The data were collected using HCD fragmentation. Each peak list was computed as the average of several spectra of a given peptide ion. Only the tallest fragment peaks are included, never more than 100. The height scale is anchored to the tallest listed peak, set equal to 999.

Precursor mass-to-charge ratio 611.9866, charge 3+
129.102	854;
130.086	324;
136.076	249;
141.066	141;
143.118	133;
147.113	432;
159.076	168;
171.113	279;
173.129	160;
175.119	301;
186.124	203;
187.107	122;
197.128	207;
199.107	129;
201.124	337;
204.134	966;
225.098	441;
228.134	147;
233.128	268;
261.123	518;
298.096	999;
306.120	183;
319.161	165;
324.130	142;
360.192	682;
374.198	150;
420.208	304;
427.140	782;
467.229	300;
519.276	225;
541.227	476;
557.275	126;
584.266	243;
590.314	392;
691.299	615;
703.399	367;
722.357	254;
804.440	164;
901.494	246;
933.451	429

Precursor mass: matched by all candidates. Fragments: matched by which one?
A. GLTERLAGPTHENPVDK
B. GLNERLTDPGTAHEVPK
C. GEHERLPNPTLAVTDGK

Which one? C, GEHERLPNPTLAVTDGK. Match counts for b and y ions: 2 for A, 2 for B and 13 for C.

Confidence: 0.99
Annotation: 204.13 [y2], 129.10 [y1-H2O], 147.11 [y1], 933.45 [b8], 590.31 [y6], 703.40 [y7], 130.09 [y1-NH3], 420.21 [y4], 467.23 [b8^2+], 722.36 [b6], 901.49 [y9], 519.28 [y5], 186.12 [y2-H2O], 306.12 [b3-H2O], 159.08 [a2], 319.16 [y3], 804.44 [y8], 324.13 [b3], 557.28 [b10-H2O^2+], 187.11 [y2-NH3]